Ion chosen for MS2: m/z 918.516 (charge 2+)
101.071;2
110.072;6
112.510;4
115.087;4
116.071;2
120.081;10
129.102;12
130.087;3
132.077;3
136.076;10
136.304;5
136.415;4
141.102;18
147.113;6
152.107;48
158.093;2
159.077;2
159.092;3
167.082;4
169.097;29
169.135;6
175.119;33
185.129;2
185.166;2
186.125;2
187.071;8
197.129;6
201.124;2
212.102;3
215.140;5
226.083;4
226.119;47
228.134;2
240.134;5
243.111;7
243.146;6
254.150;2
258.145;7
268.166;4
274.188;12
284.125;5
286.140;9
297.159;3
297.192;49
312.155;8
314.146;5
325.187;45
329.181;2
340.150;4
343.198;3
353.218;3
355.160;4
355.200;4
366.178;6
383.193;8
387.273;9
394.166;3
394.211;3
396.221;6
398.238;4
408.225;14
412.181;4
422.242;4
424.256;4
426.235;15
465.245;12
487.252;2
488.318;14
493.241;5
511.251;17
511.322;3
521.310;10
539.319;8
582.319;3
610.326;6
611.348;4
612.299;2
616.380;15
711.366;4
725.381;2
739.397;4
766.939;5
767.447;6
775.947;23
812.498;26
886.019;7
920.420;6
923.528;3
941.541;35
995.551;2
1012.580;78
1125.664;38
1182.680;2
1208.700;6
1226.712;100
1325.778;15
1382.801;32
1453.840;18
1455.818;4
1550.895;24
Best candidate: ADVPAGVTLAEK(cr)QTLVR
Posterior probability: 0.90
Modified residues: crotonylation on K12 | Monoisotopic mass: 1835.0153 Da | Explained intensity: 75% | From protein: Periplasmic oligopeptide-binding protein OppA (oppA, P23843) | Position in protein: 27-43 | Organism: Escherichia coli | Neutral mass: 1835.017 Da
Marked peaks: y10 (1226.712) | y8 (1012.580) | int K(cr)Q-CO (297.192) | int PAG (226.119) | int K(cr)Q (325.187) | y9 (1125.664) | y7 (941.541) | y1 (175.119) | y12 (1382.801) | int PA (169.097) | y6 (812.498) | y14 (1550.895) | y14++ (775.947) | y13 (1453.840) | int PA-CO (141.102) | b6 (511.251) | y5 (616.380) | int K(cr)QT (426.235) | y11 (1325.778) | int K(cr)QT-H2O (408.225) | y4 (488.318) | y2 (274.188) | b3 (286.140) | y3 (387.273) | b2 (187.071) | int DVP (312.155) | int K(cr)QTL (539.319) | b4 (383.193) | a3 (258.145) | int VP-CO (169.135) | y14-H2O++ isotope (767.447) | y10-H2O (1208.700) | int VP (197.129) | b7 (610.326) | b6-H2O (493.241) | int TL (215.140) | y14-H2O++ (766.939) | int VPA (268.166) | b8 (711.366) | a4 (355.200) | int QTL (343.198) | y7-H2O (923.528) | int VT (201.124) | int LA (185.129) | a2 (159.077) | int AGV (228.134) | int AGVT (329.181) | imm. Q (101.071) | y1-NH3 (158.093) | b14++ (725.381) | y8-NH3 (995.551)

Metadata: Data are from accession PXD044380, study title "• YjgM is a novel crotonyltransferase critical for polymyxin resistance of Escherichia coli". The sample is from Escherichia coli. Sample conditions: material: whole-cell protein; genotype: wild type; extract: crotonyl-lysine peptide enrichment. Peptides were produced with trypsin as the protease. Instrument and fragmentation method: Q Exactive, HCD.